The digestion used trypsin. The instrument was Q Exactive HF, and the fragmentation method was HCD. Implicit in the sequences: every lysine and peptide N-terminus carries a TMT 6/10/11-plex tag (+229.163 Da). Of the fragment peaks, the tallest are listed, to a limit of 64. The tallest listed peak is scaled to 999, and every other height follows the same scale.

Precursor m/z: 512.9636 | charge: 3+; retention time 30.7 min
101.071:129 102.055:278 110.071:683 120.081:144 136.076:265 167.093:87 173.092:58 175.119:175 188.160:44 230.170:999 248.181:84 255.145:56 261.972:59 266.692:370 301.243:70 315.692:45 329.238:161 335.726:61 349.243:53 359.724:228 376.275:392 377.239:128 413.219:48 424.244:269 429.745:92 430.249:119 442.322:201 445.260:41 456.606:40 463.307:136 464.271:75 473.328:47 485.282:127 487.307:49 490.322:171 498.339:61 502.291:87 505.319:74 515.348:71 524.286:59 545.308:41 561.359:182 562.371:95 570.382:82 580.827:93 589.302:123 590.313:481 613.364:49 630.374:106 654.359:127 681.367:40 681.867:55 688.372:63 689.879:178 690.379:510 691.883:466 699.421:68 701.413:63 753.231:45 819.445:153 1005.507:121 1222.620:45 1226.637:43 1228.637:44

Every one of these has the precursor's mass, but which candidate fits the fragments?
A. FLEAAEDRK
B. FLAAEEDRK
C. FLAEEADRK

FLAEEADRK, choice C. Match counts for b and y ions: 8 for A, 8 for B and 11 for C.

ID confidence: 99%
Peak assignments: 102.06 (E immonium); 120.08 (F immonium); 230.17 (intact tag); 266.69 (y2++); 315.69 (y3-NH3++); 349.24 (a1+); 359.72 (y4++); 376.28 (y1+); 377.24 (b1+); 424.24 (y5++); 490.32 (b2+); 515.35 (y2-NH3+); 524.29 (y7++); 561.36 (b3+); 580.83 (y8++); 630.37 (y3-NH3+); 701.41 (y4-NH3+); 819.45 (b5+); 1005.51 (b7+)